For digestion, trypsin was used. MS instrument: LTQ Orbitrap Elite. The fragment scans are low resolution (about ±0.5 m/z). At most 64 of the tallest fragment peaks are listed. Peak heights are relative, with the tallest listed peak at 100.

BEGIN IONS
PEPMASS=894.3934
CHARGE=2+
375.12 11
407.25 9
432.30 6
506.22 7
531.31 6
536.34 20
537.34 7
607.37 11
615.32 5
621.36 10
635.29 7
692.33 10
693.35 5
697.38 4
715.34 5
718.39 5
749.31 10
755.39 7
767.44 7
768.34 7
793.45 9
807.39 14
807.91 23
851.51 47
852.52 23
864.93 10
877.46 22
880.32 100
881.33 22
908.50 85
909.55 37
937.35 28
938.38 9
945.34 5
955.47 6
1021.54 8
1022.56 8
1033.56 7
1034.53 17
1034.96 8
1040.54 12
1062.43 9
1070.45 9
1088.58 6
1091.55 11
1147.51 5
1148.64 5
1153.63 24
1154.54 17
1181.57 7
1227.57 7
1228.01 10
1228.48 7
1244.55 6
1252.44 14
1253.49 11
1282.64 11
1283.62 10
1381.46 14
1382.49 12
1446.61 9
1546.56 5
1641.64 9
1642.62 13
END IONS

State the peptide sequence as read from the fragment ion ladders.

The neutral mass calculated from the precursor m/z 894.3934 and charge 2+ is 1786.772 Da.

Starting from water plus a proton (19.018), the y series reads from the C-terminus:
y? 407.25: +388.23 = an unassigned stretch
y? 536.34: +129.09 = E
y? 607.37: +71.03 = A
y? 851.51: +244.14 = a mass that would fit D + E, or F + P, or L/I + M, or M(+15.99) + P
y? 908.50: +56.99 = G
y? 1153.63: +245.13 = a mass that would fit M + N
y? 1282.64: +129.01 = E
Delta mass, final y ion to intact peptide (MH+): 505.14 = an unassigned stretch

b ions: N-terminus first, starting mass one proton (1.007):
b? 375.12: +374.11 = an unassigned stretch
b? 506.22: +131.10 = M
b? 635.29: +129.07 = E
b? 749.31: +114.02 = N
b? 880.32: +131.01 = M
b? 937.35: +57.03 = G
b? 1034.53: +97.18 = P
b? 1181.57: +147.04 = F
b? 1252.44: +70.87 = A
b? 1381.46: +129.02 = E
b? 1641.64: +260.18 = a mass that would fit E + M, or F + L/I, or L/I + M(+15.99), or P + Y
From the final b ion to the whole peptide (MH+ minus water): 128.13 = K/Q

Together the steps give {374.11}MENMGPFAE{260.18}(K/Q), with each open stretch written as its mass.

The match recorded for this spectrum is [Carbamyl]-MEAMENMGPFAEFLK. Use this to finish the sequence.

374.11 Da is [Carbamyl]-MEA, whose residues add up to 374.126.
260.18 Da is FL, whose residues add up to 260.152.
Whole peptide: calculated 1786.773 Da, measured 1786.772.

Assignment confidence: 0.90
Explained peaks: 375.12: b3 | 407.25: y3 | 506.22: b4 | 536.34: y4 | 537.34: y4 iso1 | 607.37: y5 | 635.29: b5 | 749.31: b6 | 807.39: y14++ | 851.51: y7 | 852.52: y7 iso1 | 880.32: b7 | 881.33: b7 iso1 | 908.50: y8 | 909.55: y8 iso1 | 937.35: b8 | 938.38: b8 iso1 | 1021.54: y9-H2O | 1022.56: y9-NH3 | 1034.53: b9 | 1153.63: y10 | 1154.54: y10 iso1 | 1181.57: b10 | 1252.44: b11 | 1253.49: b11 iso1 | 1282.64: y11 | 1283.62: y11 iso1 | 1381.46: b12 | 1382.49: b12 iso1 | 1641.64: b14